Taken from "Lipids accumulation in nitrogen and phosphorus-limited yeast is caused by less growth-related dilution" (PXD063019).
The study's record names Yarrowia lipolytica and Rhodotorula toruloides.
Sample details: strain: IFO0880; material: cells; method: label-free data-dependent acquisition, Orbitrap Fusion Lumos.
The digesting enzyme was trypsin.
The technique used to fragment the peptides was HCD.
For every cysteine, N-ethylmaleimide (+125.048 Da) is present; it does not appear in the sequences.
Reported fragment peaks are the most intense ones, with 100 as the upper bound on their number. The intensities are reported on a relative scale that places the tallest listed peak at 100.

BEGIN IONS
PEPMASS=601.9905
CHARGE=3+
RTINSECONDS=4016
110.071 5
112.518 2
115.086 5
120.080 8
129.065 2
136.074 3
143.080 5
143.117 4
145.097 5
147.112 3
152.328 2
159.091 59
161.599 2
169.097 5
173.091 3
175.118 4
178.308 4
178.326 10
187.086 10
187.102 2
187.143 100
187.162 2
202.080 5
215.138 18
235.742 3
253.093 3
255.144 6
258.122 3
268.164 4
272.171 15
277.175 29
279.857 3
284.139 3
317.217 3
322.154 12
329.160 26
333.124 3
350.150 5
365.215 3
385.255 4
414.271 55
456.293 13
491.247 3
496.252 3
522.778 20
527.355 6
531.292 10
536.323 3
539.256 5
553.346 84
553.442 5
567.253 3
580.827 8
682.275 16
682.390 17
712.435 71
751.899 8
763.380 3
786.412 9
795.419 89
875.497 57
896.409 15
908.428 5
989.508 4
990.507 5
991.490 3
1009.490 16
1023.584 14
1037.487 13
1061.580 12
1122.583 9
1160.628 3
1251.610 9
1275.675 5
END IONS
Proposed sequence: TISNLDHDILEPALPR
Match probability: 99%
Mods: none
Intensity explained: 51%
Cleavages seen: 13 of 15
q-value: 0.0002
Species: Rhodotorula toruloides
Residues whose order the peaks leave open: T1-I2, N4-L5
Labelled peaks:
110.07 imm. H
169.10 internal PA
175.12 y1
187.14 a2
202.08 internal SN
215.14 b2
253.09 internal DH
255.14 y2-NH3
272.17 y2
277.18 y5(2+)
385.26 y3
456.29 y4
496.25 b9-H2O(2+)
536.32 y5-NH3
553.35 y5
580.83 y10(2+)
682.39 y6
751.90 y13(2+)
763.38 b7-H2O
786.41 y14-H2O(2+)
795.42 y14(2+)
896.41 b8
991.49 b9-H2O
1009.49 b9
1023.58 y9
1122.58 b10
1160.63 y10
1251.61 b11
1275.68 y11